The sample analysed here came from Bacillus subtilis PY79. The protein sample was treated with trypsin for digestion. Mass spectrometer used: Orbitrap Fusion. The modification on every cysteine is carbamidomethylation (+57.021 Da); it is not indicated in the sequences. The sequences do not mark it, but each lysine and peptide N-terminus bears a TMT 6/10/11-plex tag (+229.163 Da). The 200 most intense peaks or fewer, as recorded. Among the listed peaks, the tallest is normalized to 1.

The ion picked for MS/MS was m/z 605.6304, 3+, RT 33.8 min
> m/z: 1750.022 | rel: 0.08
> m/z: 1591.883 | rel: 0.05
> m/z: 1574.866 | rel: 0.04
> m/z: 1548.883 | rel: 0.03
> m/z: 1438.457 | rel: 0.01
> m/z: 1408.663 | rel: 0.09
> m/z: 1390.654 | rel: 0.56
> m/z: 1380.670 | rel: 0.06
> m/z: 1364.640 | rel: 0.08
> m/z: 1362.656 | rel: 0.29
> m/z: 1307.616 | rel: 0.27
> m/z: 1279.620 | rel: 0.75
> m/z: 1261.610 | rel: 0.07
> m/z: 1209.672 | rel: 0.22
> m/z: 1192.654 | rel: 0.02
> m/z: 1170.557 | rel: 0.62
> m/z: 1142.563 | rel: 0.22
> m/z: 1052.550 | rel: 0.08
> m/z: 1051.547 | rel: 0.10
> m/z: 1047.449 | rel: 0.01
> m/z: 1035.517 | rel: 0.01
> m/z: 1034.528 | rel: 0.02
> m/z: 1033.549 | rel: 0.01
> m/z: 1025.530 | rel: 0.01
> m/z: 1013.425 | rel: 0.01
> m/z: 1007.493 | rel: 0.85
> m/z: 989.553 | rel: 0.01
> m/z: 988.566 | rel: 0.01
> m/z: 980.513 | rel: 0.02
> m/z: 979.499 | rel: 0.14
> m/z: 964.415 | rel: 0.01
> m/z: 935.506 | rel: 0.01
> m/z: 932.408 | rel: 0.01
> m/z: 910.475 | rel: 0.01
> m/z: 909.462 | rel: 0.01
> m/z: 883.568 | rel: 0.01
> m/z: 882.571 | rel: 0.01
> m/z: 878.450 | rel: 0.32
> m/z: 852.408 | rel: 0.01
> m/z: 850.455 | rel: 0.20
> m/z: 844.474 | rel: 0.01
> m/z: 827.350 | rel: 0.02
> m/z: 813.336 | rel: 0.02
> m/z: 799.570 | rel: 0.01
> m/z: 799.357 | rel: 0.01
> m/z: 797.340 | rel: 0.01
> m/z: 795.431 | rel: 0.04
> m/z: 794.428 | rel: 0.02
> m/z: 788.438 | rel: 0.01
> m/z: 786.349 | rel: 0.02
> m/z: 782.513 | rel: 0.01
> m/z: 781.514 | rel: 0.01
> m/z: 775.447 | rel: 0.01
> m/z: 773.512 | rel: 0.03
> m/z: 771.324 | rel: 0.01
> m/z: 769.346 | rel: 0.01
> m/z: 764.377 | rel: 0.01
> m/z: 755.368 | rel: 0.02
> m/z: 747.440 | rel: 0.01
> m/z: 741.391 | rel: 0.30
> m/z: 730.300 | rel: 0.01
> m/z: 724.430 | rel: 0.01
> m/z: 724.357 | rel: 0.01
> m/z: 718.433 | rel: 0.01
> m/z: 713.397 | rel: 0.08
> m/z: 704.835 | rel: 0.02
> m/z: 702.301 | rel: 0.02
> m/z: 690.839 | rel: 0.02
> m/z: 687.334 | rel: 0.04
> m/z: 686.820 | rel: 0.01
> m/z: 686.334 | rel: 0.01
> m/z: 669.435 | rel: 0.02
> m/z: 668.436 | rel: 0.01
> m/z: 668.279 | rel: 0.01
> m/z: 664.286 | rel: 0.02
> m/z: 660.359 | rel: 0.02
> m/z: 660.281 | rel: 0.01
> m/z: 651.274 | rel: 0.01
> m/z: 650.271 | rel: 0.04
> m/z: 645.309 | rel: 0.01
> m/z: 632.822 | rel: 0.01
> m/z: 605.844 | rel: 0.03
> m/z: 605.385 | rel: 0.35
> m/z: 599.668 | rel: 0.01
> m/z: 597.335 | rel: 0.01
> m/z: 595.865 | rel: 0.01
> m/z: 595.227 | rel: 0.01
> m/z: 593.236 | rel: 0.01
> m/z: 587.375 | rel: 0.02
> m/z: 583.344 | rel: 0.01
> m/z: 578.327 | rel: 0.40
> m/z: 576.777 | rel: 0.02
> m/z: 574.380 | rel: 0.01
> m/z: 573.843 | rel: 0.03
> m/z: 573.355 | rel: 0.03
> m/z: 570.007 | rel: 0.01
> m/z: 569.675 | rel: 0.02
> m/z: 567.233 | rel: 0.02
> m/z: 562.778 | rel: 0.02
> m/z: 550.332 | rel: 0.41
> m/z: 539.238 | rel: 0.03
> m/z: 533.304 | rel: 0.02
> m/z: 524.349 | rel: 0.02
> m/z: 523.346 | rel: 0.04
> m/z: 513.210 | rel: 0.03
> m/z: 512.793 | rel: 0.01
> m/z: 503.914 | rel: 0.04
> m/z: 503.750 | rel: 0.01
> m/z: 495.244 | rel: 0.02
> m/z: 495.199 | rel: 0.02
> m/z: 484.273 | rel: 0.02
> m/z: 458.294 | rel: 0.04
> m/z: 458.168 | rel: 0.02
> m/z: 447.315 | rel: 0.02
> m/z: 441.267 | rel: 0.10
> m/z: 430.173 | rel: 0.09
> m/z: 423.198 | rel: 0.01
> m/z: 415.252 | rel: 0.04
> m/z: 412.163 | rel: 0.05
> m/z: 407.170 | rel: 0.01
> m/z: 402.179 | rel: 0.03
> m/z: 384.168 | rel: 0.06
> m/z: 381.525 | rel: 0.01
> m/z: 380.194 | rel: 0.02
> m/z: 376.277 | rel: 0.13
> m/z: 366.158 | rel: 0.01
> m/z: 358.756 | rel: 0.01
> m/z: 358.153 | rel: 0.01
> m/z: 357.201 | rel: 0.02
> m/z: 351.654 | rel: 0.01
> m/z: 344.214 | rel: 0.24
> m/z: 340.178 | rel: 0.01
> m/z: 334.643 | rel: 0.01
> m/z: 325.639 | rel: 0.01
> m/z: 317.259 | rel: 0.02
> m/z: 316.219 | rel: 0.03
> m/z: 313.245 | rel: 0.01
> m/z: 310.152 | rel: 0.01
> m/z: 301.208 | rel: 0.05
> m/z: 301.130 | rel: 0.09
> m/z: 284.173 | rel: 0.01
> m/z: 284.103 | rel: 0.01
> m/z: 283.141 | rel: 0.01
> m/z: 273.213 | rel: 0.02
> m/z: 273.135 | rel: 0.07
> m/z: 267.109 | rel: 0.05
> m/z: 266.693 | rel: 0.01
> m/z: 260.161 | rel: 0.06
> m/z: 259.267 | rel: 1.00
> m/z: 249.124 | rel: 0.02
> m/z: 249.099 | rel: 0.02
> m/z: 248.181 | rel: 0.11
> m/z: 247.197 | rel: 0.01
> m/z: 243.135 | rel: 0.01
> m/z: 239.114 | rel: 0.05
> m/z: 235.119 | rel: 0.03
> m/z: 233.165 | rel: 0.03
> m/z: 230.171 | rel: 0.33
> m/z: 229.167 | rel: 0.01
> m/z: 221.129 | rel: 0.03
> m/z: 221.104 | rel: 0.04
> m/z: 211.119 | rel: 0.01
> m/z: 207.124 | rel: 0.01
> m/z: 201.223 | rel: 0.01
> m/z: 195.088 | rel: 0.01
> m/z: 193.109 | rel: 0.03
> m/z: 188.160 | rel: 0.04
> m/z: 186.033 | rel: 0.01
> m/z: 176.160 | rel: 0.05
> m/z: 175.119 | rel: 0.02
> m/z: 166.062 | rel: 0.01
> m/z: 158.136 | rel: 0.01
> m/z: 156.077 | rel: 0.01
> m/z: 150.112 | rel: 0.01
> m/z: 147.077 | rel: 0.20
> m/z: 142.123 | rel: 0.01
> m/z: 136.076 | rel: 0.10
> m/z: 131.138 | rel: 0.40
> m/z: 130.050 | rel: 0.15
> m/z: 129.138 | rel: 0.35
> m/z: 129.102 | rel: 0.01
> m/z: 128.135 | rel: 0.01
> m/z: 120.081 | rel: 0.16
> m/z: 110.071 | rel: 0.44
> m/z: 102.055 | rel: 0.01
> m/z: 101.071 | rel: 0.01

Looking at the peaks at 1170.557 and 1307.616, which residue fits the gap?
For a gap of 137.059, the match is histidine (H), with residue mass 137.059.

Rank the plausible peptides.
NPHYHEYHTFIQ [secure]

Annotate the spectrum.
imm. Q 101.071; imm. E 102.055; imm. H 110.071; imm. F 120.081; tag reporter 128.135; tag reporter 129.138; tag reporter 131.138; imm. Y 136.076; y1 147.077; PH-CO internal 207.124; HT-CO internal 211.119; HT-H2O internal 221.104; TF-CO internal 221.129; intact tag 230.171; PH internal 235.119; HT internal 239.114; y2-NH3 243.135; HE-H2O internal 249.099; TF internal 249.124; y2 260.161; HE internal 267.109; HY-CO internal 273.135; HY internal 301.130; a1 316.219; b1 344.214; YHT-H2O internal 384.168; YHT internal 402.179; YHE-H2O internal 412.163; YHE internal 430.173; b2 441.267; b6-H2O++ 495.244; a3 550.332; HYHE internal 567.233; b7-H2O++ 576.777; b3 578.327; YHEY internal 593.236; b8-H2O++ 645.309; PHYHE internal 664.286; b9++ 704.835; a4 713.397; b4-NH3 724.357; b4 741.391; PHYHEY internal 827.350; a5 850.455; b5 878.450; a6 979.499; b6 1007.493; a7 1142.563; b7 1170.557; a8 1279.620; b8 1307.616; a9 1380.670; b9-H2O 1390.654; b9 1408.663

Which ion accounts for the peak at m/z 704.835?
m/z 704.835, ion b9++, the first 9 residues (NPHYHEYHT), charge 2+.

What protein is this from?
Anti-sigma-F factor Fin (fin, P37553), residues 65 to 76.

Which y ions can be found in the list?
y1 and y2.

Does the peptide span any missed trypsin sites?
There are none.